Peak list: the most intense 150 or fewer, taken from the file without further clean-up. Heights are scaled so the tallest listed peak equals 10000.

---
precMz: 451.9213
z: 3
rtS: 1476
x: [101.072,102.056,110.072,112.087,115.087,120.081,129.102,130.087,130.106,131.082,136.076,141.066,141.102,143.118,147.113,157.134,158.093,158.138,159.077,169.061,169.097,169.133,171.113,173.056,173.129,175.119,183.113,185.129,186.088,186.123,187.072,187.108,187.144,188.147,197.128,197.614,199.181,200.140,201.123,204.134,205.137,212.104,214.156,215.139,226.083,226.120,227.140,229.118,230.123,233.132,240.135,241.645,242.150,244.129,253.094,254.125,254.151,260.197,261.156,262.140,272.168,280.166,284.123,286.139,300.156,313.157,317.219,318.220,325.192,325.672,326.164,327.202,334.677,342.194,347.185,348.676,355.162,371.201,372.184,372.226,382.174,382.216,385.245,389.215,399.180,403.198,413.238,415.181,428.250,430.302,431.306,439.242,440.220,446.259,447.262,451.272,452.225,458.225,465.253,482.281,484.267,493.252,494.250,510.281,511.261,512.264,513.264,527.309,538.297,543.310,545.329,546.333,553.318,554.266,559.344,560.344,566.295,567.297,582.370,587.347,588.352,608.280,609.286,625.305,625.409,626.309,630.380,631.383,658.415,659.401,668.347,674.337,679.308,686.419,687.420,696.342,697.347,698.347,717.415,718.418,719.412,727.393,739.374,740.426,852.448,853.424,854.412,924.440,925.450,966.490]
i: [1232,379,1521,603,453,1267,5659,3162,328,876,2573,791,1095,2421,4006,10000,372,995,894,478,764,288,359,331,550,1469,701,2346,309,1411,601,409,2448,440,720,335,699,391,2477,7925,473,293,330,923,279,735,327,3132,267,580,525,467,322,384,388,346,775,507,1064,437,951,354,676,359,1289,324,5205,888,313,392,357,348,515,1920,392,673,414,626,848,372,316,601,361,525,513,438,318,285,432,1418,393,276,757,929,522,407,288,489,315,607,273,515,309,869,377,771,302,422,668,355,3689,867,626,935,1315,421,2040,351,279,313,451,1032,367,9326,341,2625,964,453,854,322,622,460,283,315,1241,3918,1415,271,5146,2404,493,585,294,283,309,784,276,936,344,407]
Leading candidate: ANRPADALDLIGK [99%]
Molecular formula: C58H100N18O19
Monoisotopic mass: 1352.7412 Da
Precursor mass error: +0.6 ppm
Observed mass: 1352.742 Da
Stretches of unproven order: A1-N2, R3-P4
Fragment ions:
ion	m/z
b6	625.305
y2	204.134
y1-18	129.102
y3	317.219
y1	147.113
b7	696.342
y5	545.329
y1-17	130.087
b6 isotope	626.309
y4	430.302
b7 isotope	697.347
y2-18	186.123
internal DAL	300.156
b6-17	608.280
y3 isotope	318.220
b5	510.281
y5 isotope	546.333
y6	658.415
internal PAD	284.123
b7^2+	348.676
a7	668.347
a5	482.281
imm. R-17	112.087
b5-17	493.252
b2-17	169.061
y2 isotope	205.137
internal PADA	355.162
y2-17	187.108
y4 isotope	431.306
a2	158.093
b6-17 isotope	609.286
y1-18 isotope	130.106
b6^2+	313.157
internal ALDL	413.238
b2	186.088
internal DALD	415.181
b4	439.242
b7 2nd isotope	698.347
Likely interfering peptide: ALSALEGLK, 2+, precursor 451.27. Ions: b2 185.129, y2 260.197, y4 446.259, y5 559.344, y6 630.380, y7 717.415

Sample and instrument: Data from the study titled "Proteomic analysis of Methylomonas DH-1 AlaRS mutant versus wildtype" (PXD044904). Sample origin: Methylomonas sp. The study asks why a single-point mutation (L219M) in alanyl-tRNA synthetase raises lactate tolerance in the methanotroph Methylomonas sp. DH-1. Whole-cell proteomes of strains carrying wild-type AlaRS or AlaRS L219M were compared under normal growth and lactate stress. Sample conditions: strain: DH-1; material: cells; medium: nitrate mineral salts medium with 20% methane. Enzyme used for proteolysis: trypsin. Acquisition details: instrument Q Exactive Plus, fragmentation HCD.